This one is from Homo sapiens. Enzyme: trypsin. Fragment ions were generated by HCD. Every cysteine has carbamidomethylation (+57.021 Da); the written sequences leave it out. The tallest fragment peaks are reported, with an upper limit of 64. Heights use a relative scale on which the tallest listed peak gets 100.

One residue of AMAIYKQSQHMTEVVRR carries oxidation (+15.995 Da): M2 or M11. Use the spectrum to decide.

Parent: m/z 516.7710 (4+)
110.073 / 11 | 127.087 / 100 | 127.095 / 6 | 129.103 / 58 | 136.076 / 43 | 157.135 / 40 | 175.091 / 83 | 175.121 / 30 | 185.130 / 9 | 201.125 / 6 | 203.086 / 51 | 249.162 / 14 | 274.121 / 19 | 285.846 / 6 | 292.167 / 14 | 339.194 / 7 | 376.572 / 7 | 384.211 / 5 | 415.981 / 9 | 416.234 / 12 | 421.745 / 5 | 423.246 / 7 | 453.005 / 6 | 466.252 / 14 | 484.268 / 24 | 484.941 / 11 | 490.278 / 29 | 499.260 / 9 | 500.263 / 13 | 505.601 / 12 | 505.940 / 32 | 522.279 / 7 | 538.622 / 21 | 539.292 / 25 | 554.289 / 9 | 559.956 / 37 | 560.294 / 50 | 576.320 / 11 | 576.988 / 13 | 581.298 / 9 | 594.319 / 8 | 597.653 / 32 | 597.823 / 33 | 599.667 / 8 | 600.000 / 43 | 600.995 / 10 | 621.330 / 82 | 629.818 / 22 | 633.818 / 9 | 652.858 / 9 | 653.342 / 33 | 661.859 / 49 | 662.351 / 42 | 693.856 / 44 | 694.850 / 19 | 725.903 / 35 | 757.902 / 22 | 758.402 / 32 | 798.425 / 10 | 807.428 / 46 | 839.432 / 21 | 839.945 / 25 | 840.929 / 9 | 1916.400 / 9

Fits M11, not M2: b2+ at 203.086, y15+++ at 621.330 and y11++ at 693.856. The site is M11, that is, AMAIYKQSQHM(ox)TEVVRR.

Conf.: 99%
Peaks accounted for: 110.073 = imm(H), 136.076 = imm(Y), 175.091 = a2+, 175.121 = y1+, 203.086 = b2+, 274.121 = b3+, 466.252 = y15++++, 490.278 = y8-CH4SO++, 505.601 = y12+++, 522.279 = y8++, 559.956 = y13+++, 560.294 = y13+++ M+1, 597.653 = y14+++, 597.823 = y10-CH4SO++, 621.330 = y15+++, 629.818 = y10++, 693.856 = y11++, 725.903 = y12-CH4SO++, 757.902 = y12++, 758.402 = y12++ M+1, 807.428 = y13-CH4SO++, 839.432 = y13++